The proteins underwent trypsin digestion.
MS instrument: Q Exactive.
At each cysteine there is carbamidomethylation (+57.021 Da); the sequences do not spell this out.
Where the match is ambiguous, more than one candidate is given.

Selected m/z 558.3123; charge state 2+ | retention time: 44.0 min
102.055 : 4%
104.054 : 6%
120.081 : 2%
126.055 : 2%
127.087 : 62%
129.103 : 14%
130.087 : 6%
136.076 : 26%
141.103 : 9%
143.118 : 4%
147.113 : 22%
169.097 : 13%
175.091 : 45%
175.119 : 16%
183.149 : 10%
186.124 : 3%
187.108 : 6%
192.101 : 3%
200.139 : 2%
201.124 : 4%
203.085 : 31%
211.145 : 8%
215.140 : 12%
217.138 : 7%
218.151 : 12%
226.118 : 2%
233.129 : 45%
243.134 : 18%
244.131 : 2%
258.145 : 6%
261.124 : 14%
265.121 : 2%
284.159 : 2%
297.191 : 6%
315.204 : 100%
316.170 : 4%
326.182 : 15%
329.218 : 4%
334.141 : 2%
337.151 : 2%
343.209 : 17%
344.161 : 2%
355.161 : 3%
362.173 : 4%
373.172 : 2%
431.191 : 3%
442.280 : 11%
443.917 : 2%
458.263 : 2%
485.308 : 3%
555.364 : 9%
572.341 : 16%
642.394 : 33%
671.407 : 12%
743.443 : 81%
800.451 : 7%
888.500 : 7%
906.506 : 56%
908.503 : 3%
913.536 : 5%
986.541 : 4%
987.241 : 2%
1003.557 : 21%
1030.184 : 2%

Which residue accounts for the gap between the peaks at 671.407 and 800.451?
The gap amounts to 129.044; the matching residue is glutamate (E) at residue mass 129.043.

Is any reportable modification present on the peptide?
No, none to report.

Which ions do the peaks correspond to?
immonium E 102.055, immonium M 104.054, y1-H2O 129.103, y1-NH3 130.087, y1 147.113, a2 175.091, y2-H2O 200.139, y2-NH3 201.124, b2 203.085, y2 218.151, internal-VSG-H2O 226.118, internal-VSG 244.131, internal-SGI 258.145, y3-H2O 297.191, y3 315.204, b3 316.170, internal-EVSG 373.172, y5 485.308, y6 572.341, y7 671.407, y8 800.451, y9 913.536

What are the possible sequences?
* AMLEVSGIPAK [99%]
Probably co-isolated: IPYTSIVPAR, 2+, precursor 558.83. Ions: y1 175.119, b2 211.145, y3 343.209, y4 442.280, y5 555.364, y6 642.394, y7 743.443, y8 906.506, y9 1003.557